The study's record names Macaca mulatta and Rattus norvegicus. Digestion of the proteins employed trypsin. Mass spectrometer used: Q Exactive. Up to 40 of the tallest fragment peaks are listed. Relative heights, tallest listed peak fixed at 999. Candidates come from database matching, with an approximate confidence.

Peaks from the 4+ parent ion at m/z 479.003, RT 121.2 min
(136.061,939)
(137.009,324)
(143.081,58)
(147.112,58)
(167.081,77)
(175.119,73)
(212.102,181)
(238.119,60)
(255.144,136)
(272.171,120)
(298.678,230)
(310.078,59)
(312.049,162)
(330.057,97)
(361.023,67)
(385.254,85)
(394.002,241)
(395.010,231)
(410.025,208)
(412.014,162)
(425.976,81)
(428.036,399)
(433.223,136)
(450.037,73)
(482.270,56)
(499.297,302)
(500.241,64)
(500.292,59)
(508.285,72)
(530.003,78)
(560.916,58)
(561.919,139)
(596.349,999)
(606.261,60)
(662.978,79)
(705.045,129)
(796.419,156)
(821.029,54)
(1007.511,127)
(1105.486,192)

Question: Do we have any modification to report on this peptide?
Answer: Yes, the following: phosphorylation on S3.

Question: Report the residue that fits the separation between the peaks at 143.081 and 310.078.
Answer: The separation is 166.997, consistent with serine (S) with phosphorylation at residue mass 166.998.

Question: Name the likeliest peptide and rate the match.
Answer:
#1 AAS(ph)PAKPSSLDLVPNLPR, 0.98

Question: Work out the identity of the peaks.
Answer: 175.12 y1; 272.17 y2; 385.25 y3; 499.30 y4; 596.35 y5; 298.68 y5²⁺; 143.08 b2; 310.08 b3; 606.26 b6; 1105.49 b11; 255.14 y2-NH3; 482.27 y4-NH3; 212.10 b3-H3PO4; 508.29 b6-H3PO4; 1007.51 b11-H3PO4